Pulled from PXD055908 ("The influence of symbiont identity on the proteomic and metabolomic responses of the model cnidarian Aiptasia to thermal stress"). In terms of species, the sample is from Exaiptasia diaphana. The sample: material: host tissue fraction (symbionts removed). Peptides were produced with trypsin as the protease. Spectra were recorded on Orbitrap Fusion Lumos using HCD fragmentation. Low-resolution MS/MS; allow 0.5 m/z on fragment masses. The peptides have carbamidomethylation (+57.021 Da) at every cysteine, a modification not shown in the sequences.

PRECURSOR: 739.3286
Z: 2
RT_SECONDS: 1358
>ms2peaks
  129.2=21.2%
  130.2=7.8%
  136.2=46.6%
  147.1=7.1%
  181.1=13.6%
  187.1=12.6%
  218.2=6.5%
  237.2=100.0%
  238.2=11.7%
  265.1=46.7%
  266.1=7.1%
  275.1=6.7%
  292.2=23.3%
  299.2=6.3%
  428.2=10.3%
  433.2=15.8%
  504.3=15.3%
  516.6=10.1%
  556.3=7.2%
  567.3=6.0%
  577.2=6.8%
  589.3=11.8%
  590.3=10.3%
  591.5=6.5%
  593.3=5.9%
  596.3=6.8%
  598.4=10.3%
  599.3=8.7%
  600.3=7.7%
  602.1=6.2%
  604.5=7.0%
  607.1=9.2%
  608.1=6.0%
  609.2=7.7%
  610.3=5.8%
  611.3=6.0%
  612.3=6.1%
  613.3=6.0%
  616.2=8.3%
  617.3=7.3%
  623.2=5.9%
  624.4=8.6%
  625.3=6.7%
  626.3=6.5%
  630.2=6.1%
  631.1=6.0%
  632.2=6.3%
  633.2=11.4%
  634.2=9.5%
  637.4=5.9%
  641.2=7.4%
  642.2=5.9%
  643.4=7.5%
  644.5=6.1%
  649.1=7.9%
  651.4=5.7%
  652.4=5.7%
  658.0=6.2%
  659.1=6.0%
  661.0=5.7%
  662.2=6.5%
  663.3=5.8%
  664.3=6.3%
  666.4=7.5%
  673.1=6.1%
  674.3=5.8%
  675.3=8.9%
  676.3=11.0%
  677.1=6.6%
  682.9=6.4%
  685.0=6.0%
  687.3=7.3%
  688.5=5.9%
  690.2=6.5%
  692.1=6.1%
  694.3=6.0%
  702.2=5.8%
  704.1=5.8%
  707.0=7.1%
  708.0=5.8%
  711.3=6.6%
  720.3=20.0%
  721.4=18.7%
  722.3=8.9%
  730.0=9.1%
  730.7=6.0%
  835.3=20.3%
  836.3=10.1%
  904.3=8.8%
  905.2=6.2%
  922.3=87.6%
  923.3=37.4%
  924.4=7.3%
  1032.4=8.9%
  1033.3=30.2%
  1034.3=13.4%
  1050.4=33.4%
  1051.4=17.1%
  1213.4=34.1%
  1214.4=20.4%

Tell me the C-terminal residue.
K = lysine.

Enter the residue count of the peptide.
It has 13 residues.

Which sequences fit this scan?
- TYYQSDSEASQAK (confidence 99%)

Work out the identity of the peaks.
{"y1": 147.1, "y2": 218.2, "y4": 433.2, "y5": 504.3, "y6": 633.2, "y7": 720.3, "y8": 835.3, "y9": 922.3, "y10": 1050.4, "y11": 1213.4, "y11 2+": 607.1, "b2": 265.1, "b3": 428.2, "b4": 556.3, "b5": 643.4, "y6-NH3": 616.2, "y7-H2O": 702.2, "y9-H2O": 904.3, "y10-H2O": 1032.4, "y10-NH3": 1033.3, "y11-H2O 2+": 598.4, "a2": 237.2, "immonium Y": 136.2, "y8 isotope": 836.3, "y9 isotope": 923.3, "y10-NH3 isotope": 1034.3, "y10 isotope": 1051.4, "y11 isotope": 1214.4}

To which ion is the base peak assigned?
The peak at m/z 237.2 is assigned to a2, which represents the first 2 residues (TY), charge 1+, minus CO.